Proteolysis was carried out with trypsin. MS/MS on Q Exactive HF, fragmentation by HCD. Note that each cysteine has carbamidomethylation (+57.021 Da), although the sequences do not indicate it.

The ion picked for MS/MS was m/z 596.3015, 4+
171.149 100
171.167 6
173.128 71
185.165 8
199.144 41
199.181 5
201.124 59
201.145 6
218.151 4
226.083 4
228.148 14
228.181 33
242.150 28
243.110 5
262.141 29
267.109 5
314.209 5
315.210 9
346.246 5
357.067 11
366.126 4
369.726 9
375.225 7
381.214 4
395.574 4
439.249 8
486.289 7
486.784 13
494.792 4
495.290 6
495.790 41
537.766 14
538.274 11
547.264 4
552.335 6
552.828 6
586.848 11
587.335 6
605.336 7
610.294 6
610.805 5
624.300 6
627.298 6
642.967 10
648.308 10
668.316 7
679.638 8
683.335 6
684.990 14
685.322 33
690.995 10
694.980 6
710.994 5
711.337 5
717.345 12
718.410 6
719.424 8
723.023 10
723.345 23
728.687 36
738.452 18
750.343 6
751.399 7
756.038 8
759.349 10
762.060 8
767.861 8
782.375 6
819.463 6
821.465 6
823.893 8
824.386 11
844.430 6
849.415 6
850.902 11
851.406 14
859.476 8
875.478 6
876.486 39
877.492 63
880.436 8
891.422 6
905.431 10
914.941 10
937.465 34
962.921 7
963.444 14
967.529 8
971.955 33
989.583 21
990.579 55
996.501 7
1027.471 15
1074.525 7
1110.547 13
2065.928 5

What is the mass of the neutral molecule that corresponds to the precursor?
Take the m/z, subtract 1.00728, multiply what remains by 4, and you get 2381.177 Da.

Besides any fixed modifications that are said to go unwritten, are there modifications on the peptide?
No, none to report.

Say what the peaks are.
171.149: a2, 199.144: b2, 728.687: y19^3, 937.465: y8, 971.955: y17^2, 262.141: y2, 1027.471: y18-NH3^2, 963.444: y17-NH3^2, 851.406: y14^2 13C, 537.766: y9^2, 850.902: y14^2, 914.941: y16^2, 690.995: y18^3, 648.308: y17^3, 880.436: y7, 668.316: y11^2, 1074.525: y9, 375.225: y3, 751.399: y6, 610.294: y16^3, 782.375: y13^2, 243.110: int NGA

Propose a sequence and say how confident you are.
VVLQNGAHEVFNHGEVNYIDK
Posterior probability: 99%

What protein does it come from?
Quinone oxidoreductase (CRYZ, F6WB51), residues 188 to 208.

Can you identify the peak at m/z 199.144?
Identity of m/z 199.144: b2 - the first 2 residues (VV), charge 1+.